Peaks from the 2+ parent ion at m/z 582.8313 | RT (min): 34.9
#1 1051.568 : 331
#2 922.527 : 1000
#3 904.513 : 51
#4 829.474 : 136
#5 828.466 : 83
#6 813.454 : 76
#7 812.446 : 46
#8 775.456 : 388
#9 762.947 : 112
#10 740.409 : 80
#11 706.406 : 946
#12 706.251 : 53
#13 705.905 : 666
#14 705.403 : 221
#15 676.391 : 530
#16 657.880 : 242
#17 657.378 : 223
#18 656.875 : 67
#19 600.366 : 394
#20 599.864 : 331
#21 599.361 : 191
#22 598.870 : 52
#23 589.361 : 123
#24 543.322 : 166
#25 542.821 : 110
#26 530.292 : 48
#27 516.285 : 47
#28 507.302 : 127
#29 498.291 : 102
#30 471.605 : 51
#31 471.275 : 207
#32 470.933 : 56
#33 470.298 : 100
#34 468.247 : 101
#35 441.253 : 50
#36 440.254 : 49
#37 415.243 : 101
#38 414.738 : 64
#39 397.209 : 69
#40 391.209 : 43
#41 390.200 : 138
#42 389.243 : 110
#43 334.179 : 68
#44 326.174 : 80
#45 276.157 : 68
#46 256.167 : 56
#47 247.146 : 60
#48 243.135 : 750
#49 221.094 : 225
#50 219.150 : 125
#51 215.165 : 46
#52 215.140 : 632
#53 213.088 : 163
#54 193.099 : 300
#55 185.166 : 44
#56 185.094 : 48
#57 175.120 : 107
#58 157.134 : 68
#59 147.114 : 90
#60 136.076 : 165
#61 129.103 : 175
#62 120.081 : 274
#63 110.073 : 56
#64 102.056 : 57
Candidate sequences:
#1 IEFVSSLLEK [99%]
Mods: none
Chemical formula: C54H89N11O17
Theoretical neutral mass: 1163.6438 Da
Precursor error: +3.7 ppm
Intensity explained: 41%
Bonds covered: 8 of 9
Protein: Thiosulfate reductase / polysulfide reductase chain A (SAMN02745219_00144, A0A1M6AHT1)
Position in protein: 542-551
Measured neutral mass: 1163.648 Da
Stretches of unproven order: S6-L7
Fragment matches: 102.056 is E immonium, 120.081 is F immonium, 129.103 is y1-H2O, 147.114 is y1, 215.140 is a2, 243.135 is b2, 276.157 is y2, 334.179 is internal FVS, 389.243 is y3, 390.200 is b3, 589.361 is y5, 676.391 is y6, 775.456 is y7, 904.513 is y8-H2O, 922.527 is y8, 1051.568 is y9

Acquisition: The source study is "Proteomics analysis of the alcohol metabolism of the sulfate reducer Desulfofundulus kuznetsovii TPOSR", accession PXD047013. The sample was obtained from Desulfofundulus sp. TPOSR. The sample: strain: TPOSR (DSM 110707); genome: GCF_011393055.1; material: cells; treatment: lactate (20 mM) as electron donor; time: mid-exponential phase. Proteins were subjected to digestion with trypsin. Data were collected with HCD fragmentation on Orbitrap Exploris 480.